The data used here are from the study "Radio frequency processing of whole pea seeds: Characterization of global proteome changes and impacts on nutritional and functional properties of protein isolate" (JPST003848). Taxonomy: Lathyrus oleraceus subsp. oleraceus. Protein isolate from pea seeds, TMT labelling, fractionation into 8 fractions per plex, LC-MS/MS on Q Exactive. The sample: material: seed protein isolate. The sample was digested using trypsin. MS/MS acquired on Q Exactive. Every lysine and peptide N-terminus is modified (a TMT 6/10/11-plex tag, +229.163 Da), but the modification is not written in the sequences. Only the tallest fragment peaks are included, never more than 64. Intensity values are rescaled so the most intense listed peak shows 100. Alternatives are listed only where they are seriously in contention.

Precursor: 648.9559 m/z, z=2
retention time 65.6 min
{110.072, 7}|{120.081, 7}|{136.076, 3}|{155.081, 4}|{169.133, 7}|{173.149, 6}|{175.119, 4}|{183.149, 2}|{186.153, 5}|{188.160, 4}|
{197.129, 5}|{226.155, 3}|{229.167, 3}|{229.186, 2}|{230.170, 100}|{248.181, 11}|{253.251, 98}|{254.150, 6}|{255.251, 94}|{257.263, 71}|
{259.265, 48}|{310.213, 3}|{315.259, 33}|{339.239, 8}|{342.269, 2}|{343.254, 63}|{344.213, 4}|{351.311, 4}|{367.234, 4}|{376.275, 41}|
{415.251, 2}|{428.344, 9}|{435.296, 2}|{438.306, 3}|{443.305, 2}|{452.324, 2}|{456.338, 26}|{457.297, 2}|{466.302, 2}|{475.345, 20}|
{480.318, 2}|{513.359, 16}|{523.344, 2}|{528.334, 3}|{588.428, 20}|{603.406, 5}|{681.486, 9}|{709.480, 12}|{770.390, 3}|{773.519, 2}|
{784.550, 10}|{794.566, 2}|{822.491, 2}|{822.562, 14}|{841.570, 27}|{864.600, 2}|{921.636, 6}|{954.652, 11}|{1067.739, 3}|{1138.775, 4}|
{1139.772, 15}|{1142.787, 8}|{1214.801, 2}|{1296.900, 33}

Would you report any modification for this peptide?
No, there is none to report.

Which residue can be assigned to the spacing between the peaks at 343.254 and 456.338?
For a gap of 113.084, the match is leucine or isoleucine (L/I), with residue mass 113.084.

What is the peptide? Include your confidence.
LIGPVLVK
Posterior probability: 0.99

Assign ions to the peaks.
376.275 y1; 475.345 y2; 588.428 y3; 784.550 y5; 841.570 y6; 954.652 y7; 343.254 b1; 456.338 b2; 513.359 b3; 709.480 b5; 822.562 b6; 921.636 b7; 315.259 a1; 428.344 a2; 681.486 a5; 794.566 a6; 1296.900 prec; 254.150 int GPV; 310.213 int PVL; 367.234 int IGPV; 230.170 intact tag

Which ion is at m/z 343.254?
For m/z 343.254, the assignment is b1: the first residue (L), charge 1+.

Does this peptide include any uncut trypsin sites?
None were missed.

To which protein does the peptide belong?
Prefoldin subunit 6 (KIW84_022649, A0A9D4YBQ3, Pisum sativum), residues 63 to 70.